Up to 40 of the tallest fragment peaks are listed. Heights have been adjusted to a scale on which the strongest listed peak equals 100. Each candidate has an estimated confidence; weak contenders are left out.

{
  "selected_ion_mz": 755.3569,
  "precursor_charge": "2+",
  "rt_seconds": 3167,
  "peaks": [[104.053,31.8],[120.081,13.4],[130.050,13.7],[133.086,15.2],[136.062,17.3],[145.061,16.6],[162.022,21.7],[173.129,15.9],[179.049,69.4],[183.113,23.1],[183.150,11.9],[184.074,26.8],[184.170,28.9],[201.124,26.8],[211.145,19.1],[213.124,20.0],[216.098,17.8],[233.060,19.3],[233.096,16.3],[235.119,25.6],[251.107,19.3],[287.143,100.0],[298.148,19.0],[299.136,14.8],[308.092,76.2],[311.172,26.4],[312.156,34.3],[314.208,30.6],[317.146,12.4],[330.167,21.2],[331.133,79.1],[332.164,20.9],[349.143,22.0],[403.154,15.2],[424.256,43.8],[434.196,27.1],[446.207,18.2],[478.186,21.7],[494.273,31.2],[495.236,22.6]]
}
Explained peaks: 251.107 y2 +MT | 201.124 b2 +VT | 330.167 b3 +E | 233.096 y2-H2O | 183.113 b2-H2O | 312.156 b3-H2O | 173.129 a2 | 104.053 immonium M
Plausible peptides:
1. VTELNGDTITNTMT (prob. 0.60)
2. other (prob. 0.40)
Precursor neutral mass: 1508.699 Da

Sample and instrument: Species of origin: Mus musculus. No protease was added before measurement. Tandem mass spectra were obtained by HCD.